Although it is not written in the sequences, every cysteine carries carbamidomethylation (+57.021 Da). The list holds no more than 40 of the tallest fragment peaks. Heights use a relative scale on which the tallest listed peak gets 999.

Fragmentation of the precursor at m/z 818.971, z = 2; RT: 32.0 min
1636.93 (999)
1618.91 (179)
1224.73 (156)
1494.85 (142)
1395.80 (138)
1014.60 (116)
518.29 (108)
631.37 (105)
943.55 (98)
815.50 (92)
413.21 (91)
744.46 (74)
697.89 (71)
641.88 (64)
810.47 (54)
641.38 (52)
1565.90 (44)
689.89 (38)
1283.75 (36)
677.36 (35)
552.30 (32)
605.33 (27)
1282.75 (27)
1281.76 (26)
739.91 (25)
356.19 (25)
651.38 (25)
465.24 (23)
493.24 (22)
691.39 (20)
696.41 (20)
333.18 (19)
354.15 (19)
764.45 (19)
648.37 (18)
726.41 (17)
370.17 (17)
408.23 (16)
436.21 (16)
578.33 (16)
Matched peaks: 333.18 = y3+ +DAK, 518.29 = y5+ +GK, 631.37 = y6+ +I, 744.46 = y7+ +L, 815.50 = y8+ +A, 943.55 = y9+ +Q, 1014.60 = y10+ +A, 1224.73 = y12+ +PI, 1281.76 = y13+ +G, 641.38 = y13++, 1395.80 = y14+ +N, 1494.85 = y15+ +V, 1565.90 = y16+ +A, 356.19 = b4+, 413.21 = b5+ +G, 689.89 = y14-NH3++, 493.24 = b6-NH3+, 677.36 = b8-NH3+, 810.47 = prec-NH3++, 1636.93 = prec+, 641.88 = y13++ isotope
Proposed peptide: AAVNGPIAQALIGKDAK (secure, 99%)
Elemental formula: C72H125N21O22
Theoretical neutral mass: 1635.9308 Da
Bond coverage: 12 of 16
Measured neutral mass: 1635.927 Da
Peptide ends: one end was not made by the enzyme
Residues whose order the peaks leave open: P6-I7, G13-K14, D15-K17

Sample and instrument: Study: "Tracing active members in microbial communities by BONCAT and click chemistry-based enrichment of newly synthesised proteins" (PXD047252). Organisms in this study: Saccharomyces cerevisiae and Escherichia coli str. K-12 substr. W3110. The study develops a workflow to enrich newly synthesised proteins labelled by BONCAT (azidohomoalanine) using click chemistry and streptavidin affinity capture for metaproteomics. It was tested on a mixture of AHA-labelled E. coli shifted from glucose to lactose and unlabelled yeast. It was then applied to a laboratory biogas reactor community shifted from glucose to ethanol. Proteolysis: trypsin. Which instrument? Bruker Daltonics timsTOF series.